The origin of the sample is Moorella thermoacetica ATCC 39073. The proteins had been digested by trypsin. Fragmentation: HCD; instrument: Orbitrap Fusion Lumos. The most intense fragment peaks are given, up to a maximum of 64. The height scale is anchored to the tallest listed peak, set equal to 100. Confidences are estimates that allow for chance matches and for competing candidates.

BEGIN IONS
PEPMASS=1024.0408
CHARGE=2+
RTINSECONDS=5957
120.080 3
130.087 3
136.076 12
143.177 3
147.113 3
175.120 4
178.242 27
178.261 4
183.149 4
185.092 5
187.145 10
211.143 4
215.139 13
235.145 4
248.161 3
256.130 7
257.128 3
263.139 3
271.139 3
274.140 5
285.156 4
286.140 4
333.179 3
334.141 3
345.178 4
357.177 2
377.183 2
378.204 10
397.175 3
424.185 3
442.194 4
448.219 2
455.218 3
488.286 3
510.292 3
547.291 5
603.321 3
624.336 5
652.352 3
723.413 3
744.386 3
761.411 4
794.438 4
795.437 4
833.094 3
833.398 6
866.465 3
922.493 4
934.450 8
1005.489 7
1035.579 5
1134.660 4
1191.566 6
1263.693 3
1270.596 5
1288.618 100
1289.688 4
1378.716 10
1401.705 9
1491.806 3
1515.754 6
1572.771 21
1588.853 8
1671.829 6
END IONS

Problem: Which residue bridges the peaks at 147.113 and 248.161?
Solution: The observed gap, 101.048, agrees with the residue mass of threonine (T), 101.048.

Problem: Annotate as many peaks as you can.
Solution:
y_1-NH3	130.087
imm. Y	136.076
y_1	147.113
b_2-H2O	185.092
y_2	248.161
b_3-H2O	256.130
b_3	274.140
internal AVN	285.156
b_4	345.178
internal VNY	377.183
b_5-NH3	442.194
internal AVNY	448.219
y_4	510.292
y_5	624.336
y_6	723.413
y_7	794.438
y_8	922.493
y_9	1035.579
y_10	1134.660
y_11	1263.693
y_12	1378.716
y_13	1491.806
y_14	1588.853

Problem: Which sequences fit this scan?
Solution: TTAANPLDEVLQAVNYVTK, secure, 99%

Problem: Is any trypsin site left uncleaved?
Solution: No site was missed.

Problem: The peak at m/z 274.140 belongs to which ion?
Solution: At m/z 274.140: b_3, corresponding to the first 3 residues (TTA), charge 1+.